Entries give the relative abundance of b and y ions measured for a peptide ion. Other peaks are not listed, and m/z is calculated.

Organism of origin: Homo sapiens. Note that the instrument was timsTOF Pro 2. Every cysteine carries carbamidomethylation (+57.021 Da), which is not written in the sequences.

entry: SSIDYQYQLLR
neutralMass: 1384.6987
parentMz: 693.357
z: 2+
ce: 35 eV
mz_array: [288.155, 288.203, 401.287, 403.182, 529.346, 566.246, 692.409, 694.304, 820.468, 857.368, 983.531, 1098.558, 1211.642]
intensity_array: [18, 27, 38, 63, 69, 15, 100, 14, 51, 31, 17, 29, 11]
annotation: ["b(3)", "y(2)", "y(3)", "b(4)", "y(4)", "b(5)", "y(5)", "b(6)", "y(6)", "b(7)", "y(7)", "y(8)", "y(9)"]

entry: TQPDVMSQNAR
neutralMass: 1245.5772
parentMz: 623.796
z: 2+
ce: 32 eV
mz_array: [230.114, 488.258, 541.262, 575.290, 706.330, 805.398, 920.425, 1017.478, 1145.537]
intensity_array: [44, 52, 100, 46, 46, 88, 98, 22, 48]
annotation: ["b(2)", "y(4)", "b(5)", "y(5)", "y(6)", "y(7)", "y(8)", "y(9)", "y(10)"]

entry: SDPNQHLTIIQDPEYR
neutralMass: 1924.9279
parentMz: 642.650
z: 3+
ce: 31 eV
mz_array: [282.642, 338.182, 340.143, 340.156, 404.185, 447.209, 460.727, 467.225, 503.751, 542.221, 560.293, 564.278, 567.793, 624.323, 679.279, 679.305, 681.836, 692.865, 756.894, 792.363, 807.363, 813.915, 862.442, 876.415, 893.411, 919.955, 920.447, 1006.495, 1033.531, 1119.579, 1134.579]
intensity_array: [18, 8, 6, 8, 14, 27, 22, 10, 13, 12, 15, 100, 10, 7, 8, 44, 17, 8, 4, 8, 25, 14, 30, 4, 10, 7, 11, 13, 2, 11, 5]
annotation: ["y(4)++", "y(2)", "b(6)++", "y(5)++", "y(6)++", "b(8)++", "y(7)++", "y(3)", "b(9)++", "b(5)", "b(10)++", "y(4)", "y(9)++", "b(11)++", "b(6)", "y(5)", "b(12)++", "y(11)++", "y(12)++", "b(7)", "y(6)", "y(13)++", "y(14)++", "b(15)++", "b(8)", "y(15)++", "y(7)", "b(9)", "y(8)", "b(10)", "y(9)"]

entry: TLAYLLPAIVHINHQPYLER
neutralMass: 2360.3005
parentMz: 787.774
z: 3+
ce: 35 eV
mz_array: [215.139, 286.176, 304.162, 403.214, 417.246, 449.239, 528.765, 562.324, 580.309, 585.307, 653.836, 675.408, 677.362, 703.370, 759.912, 772.460, 778.951, 795.431, 805.420, 842.980, 843.497, 843.957, 891.507, 900.499, 942.479, 956.582, 957.041, 1038.573, 1056.522, 1074.092, 1169.606, 1192.709, 1306.665, 1405.734]
intensity_array: [16, 27, 6, 4, 3, 22, 5, 25, 3, 2, 8, 19, 13, 8, 4, 2, 2, 4, 5, 1, 3, 100, 3, 54, 2, 2, 32, 15, 7, 21, 3, 3, 1, 1]
annotation: ["b(2)", "b(3)", "y(2)", "y(6)++", "y(3)", "b(4)", "y(8)++", "b(5)", "y(4)", "y(9)++", "y(10)++", "b(6)", "y(5)", "y(11)++", "y(12)++", "b(7)", "b(14)++", "y(13)++", "y(6)", "b(15)++", "b(8)", "y(14)++", "b(16)++", "y(15)++", "y(7)", "b(9)", "y(16)++", "y(17)++", "y(8)", "y(18)++", "y(9)", "b(11)", "y(10)", "y(11)"]

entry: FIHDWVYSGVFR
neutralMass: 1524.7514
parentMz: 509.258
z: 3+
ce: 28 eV
mz_array: [322.187, 350.166, 398.219, 421.256, 478.277, 513.246, 565.309, 699.325, 728.373, 798.393]
intensity_array: [32, 39, 20, 59, 73, 14, 59, 14, 100, 32]
annotation: ["y(2)", "b(5)++", "b(3)", "y(3)", "y(4)", "b(4)", "y(5)", "b(5)", "y(6)", "b(6)"]

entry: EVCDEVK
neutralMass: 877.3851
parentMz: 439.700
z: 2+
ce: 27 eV
mz_array: [375.224, 490.251, 504.176, 650.281, 749.350]
intensity_array: [41, 38, 42, 100, 43]
annotation: ["y(3)", "y(4)", "b(4)", "y(5)", "y(6)"]

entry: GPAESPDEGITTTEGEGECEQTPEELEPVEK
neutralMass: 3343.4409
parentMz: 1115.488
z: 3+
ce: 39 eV
mz_array: [442.193, 472.277, 535.274, 585.798, 601.319, 714.349, 714.403, 783.316, 794.364, 953.421, 980.428, 1044.949, 1054.469, 1069.541, 1587.721]
intensity_array: [21, 79, 100, 53, 7, 19, 20, 18, 31, 19, 39, 21, 30, 18, 10]
annotation: ["b(5)", "y(4)", "y(9)++", "y(10)++", "y(5)", "y(12)++", "y(6)", "b(8)", "y(13)++", "b(10)", "y(17)++", "y(18)++", "b(11)", "y(9)", "y(13)"]

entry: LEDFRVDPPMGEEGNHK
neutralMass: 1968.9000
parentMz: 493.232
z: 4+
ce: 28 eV
mz_array: [243.134, 358.161, 380.703, 385.675, 398.215, 438.217, 455.236, 486.743, 499.722, 505.229, 548.248, 584.279, 629.300, 661.330, 713.321, 758.343, 760.399, 770.343, 875.426, 901.383, 972.479, 998.436, 1200.572]
intensity_array: [65, 32, 56, 57, 69, 77, 52, 60, 66, 12, 72, 28, 72, 11, 32, 11, 25, 100, 53, 56, 26, 11, 12]
annotation: ["b(2)", "b(3)", "b(6)++", "y(7)++", "y(3)", "b(7)++", "y(4)", "b(8)++", "y(9)++", "b(4)", "y(10)++", "y(5)", "b(11)++", "b(5)", "y(6)", "b(13)++", "b(6)", "y(7)", "b(7)", "y(8)", "b(8)", "y(9)", "b(10)"]

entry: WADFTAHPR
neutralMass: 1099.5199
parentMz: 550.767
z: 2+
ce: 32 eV
mz_array: [272.172, 373.151, 480.268, 581.315, 728.384, 843.411, 914.448]
intensity_array: [22, 24, 100, 83, 44, 56, 12]
annotation: ["y(2)", "b(3)", "y(4)", "y(5)", "y(6)", "y(7)", "y(8)"]

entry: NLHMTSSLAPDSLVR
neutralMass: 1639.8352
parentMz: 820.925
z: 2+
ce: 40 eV
mz_array: [365.193, 496.234, 589.330, 597.281, 686.383, 757.420, 870.504, 955.467]
intensity_array: [80, 43, 80, 100, 68, 25, 71, 50]
annotation: ["b(3)", "b(4)", "y(5)", "b(5)", "y(6)", "y(7)", "y(8)", "b(9)"]

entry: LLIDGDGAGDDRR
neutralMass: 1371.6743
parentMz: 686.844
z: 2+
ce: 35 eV
mz_array: [227.175, 331.220, 340.259, 446.247, 455.286, 627.335, 684.356, 689.333, 746.354, 755.393, 861.381, 918.402, 927.442, 1033.429, 1042.469]
intensity_array: [35, 100, 7, 10, 9, 57, 31, 23, 29, 31, 20, 13, 22, 7, 31]
annotation: ["b(2)", "y(2)", "b(3)", "y(3)", "b(4)", "b(6)", "b(7)", "y(6)", "y(7)", "b(8)", "y(8)", "y(9)", "b(10)", "y(10)", "b(11)"]

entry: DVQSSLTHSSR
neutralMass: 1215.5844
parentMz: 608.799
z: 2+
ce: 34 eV
mz_array: [215.103, 343.161, 349.183, 430.193, 486.242, 517.225, 587.290, 700.374, 787.406, 874.438, 1002.496]
intensity_array: [45, 33, 47, 50, 56, 26, 46, 50, 36, 100, 31]
annotation: ["b(2)", "b(3)", "y(3)", "b(4)", "y(4)", "b(5)", "y(5)", "y(6)", "y(7)", "y(8)", "y(9)"]

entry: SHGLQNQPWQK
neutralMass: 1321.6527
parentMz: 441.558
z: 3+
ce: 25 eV
mz_array: [262.135, 395.204, 461.251, 523.262, 558.303, 637.305, 765.364, 800.405]
intensity_array: [18, 63, 49, 100, 30, 62, 15, 30]
annotation: ["b(5)++", "b(4)", "y(3)", "b(5)", "y(4)", "b(6)", "b(7)", "y(6)"]

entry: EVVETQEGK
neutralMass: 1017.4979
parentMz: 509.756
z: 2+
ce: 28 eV
mz_array: [229.118, 333.177, 457.229, 461.235, 558.277, 562.283, 691.326, 790.394, 889.463]
intensity_array: [18, 36, 17, 30, 19, 89, 100, 65, 4]
annotation: ["b(2)", "y(3)", "b(4)", "y(4)", "b(5)", "y(5)", "y(6)", "y(7)", "y(8)"]